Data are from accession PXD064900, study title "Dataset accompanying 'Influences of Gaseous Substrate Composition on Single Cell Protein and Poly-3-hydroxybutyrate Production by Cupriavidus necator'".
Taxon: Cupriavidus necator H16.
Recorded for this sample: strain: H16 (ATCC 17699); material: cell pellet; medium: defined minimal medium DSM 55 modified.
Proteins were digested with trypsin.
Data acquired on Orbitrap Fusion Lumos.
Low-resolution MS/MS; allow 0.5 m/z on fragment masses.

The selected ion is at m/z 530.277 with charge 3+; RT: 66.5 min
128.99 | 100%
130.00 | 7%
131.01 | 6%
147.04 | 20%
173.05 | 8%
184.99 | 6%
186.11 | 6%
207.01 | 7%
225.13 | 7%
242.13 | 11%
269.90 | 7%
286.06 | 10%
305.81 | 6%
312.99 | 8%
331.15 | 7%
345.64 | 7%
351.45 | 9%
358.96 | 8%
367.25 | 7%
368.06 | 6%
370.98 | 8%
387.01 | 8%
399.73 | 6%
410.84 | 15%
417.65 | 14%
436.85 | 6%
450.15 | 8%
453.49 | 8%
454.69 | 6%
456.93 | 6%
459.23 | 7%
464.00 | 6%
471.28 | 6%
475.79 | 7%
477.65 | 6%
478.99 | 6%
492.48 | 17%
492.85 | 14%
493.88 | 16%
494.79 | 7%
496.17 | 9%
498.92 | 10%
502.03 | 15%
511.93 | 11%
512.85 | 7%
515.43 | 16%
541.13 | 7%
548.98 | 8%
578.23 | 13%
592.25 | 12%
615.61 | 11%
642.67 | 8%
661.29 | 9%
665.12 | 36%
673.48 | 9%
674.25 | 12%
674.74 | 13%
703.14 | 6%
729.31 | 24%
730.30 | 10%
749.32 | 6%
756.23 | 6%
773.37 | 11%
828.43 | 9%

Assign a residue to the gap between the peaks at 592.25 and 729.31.
Spacing 137.06 -> histidine (H), residue mass 137.06.

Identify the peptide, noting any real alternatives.
  LKEGM[Oxidation]DAVHNFALK (99%)

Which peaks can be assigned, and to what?
128.99 -> y1-H2O; 147.04 -> y1; 225.13 -> b2-NH3; 242.13 -> b2; 331.15 -> y3; 370.98 -> b3; 492.85 -> y13+++; 592.25 -> y5; 665.12 -> b12++; 674.74 -> y12++; 729.31 -> y6; 730.30 -> y6 isotope; 828.43 -> y7

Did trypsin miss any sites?
Yes: after K2 (1 in all).

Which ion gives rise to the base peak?
You are looking at y1-H2O at m/z 128.99, which corresponds to the last residue (K), charge 1+ after loss of water.